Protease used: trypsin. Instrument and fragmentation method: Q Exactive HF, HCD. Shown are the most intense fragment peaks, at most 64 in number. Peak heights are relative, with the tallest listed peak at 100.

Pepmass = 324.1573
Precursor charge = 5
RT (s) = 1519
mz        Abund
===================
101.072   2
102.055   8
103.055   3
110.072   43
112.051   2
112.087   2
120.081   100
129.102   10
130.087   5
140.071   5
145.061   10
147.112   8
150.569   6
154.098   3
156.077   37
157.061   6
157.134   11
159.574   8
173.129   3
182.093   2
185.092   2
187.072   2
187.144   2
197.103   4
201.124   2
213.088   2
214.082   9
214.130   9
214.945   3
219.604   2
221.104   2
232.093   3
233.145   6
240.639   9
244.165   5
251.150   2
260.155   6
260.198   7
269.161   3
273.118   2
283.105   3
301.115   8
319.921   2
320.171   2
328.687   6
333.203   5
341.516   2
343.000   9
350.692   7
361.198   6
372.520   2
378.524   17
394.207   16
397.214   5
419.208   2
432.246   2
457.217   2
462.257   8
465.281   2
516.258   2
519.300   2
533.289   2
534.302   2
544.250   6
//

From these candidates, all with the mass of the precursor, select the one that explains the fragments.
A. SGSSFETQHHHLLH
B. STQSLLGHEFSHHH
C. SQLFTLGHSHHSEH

A
Matched b and y ion counts: 9 for A, 1 for B and 1 for C.

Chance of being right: 99%
Marked peaks: 101.072 -> Imm-Q, 102.055 -> Imm-E, 110.072 -> Imm-H, 120.081 -> Imm-F, 145.061 -> b2, 156.077 -> y1, 214.082 -> b3-18, 232.093 -> b3, 251.150 -> y2-18, 260.155 -> y4^2+, 269.161 -> y2, 301.115 -> b4-18, 328.687 -> y5^2+, 341.516 -> y8^3+, 397.214 -> y6^2+, 519.300 -> y4